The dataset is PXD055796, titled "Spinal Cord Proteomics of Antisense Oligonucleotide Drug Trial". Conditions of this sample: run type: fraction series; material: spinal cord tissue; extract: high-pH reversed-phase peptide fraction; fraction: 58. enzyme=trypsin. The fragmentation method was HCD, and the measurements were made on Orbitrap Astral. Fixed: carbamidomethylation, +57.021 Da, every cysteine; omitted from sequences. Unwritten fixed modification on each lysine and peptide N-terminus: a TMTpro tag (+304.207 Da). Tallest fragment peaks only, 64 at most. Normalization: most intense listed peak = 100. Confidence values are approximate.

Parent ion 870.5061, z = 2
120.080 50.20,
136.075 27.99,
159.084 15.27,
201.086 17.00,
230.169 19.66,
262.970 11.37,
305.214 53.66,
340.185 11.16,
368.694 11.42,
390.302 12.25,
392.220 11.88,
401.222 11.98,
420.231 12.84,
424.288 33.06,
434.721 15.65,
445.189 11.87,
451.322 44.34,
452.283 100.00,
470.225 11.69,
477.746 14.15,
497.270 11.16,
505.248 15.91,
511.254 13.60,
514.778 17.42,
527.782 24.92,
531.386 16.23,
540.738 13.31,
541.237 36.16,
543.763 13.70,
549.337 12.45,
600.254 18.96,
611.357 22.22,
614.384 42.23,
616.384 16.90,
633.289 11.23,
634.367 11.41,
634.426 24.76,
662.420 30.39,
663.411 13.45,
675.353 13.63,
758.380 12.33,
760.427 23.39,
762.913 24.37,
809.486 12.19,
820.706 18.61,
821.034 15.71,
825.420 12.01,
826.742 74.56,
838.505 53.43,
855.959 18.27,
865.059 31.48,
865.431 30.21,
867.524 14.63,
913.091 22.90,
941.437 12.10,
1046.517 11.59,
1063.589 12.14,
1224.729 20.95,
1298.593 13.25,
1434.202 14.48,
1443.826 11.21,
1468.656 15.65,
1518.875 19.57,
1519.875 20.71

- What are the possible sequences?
  1. FPLFM[Oxidation]AVYK (confidence 99%)

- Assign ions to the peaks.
  120.08 = imm F, 136.08 = imm Y, 305.21 = whole tag, 424.29 = a_1, 451.32 = y_1, 452.28 = b_1, 505.25 = PLFM[Oxidation] internal, 549.34 = b_2, 614.38 = y_2, 634.43 = a_3, 662.42 = b_3, 675.35 = PLFM[Oxidation]AV internal, 809.49 = b_4, 838.51 = prec-CH4SO(2+), 867.52 = y_5-CH4SO, 1224.73 = y_8-CH4SO

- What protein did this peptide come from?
  Glycerol-3-phosphate dehydrogenase [NAD(+)], cytoplasmic (GPD1, P21695), residues 319 to 327.